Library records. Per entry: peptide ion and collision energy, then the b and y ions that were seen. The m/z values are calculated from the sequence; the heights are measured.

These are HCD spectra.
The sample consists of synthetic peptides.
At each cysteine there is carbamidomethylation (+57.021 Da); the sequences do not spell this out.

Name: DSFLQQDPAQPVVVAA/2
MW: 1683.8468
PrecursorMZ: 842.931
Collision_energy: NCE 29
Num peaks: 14
161.092 35 y2
260.160 30 y3
350.135 50 b3
359.229 8 y4
463.219 52 b4
555.350 36 y6
591.277 26 b5
719.336 31 b6
754.446 15 y8
851.499 13 y9
1002.453 13 b9
1130.511 100 b10
1326.632 9 b12
1425.701 8 b13

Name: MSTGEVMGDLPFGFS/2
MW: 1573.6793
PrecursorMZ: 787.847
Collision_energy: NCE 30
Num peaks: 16
106.050 4 y1
219.080 5 b2
253.118 27 y2
310.140 5 y3
377.149 3 b4
457.208 9 y4
506.192 15 b5
554.261 100 y5
605.260 23 b6
667.345 17 y6
736.300 9 b7
793.322 4 b8
908.349 24 b9
970.434 5 y9
1021.433 38 b10
1322.576 10 b13

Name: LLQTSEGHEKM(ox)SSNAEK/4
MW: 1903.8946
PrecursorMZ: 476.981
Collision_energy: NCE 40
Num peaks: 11
147.113 100 y1
227.175 43 b2
276.155 54 y2
347.193 34 y3
461.235 50 y4
548.267 68 y5
588.769 24 y10++
617.280 67 y11++
635.299 52 y6
725.317 57 y13++
775.841 64 y14++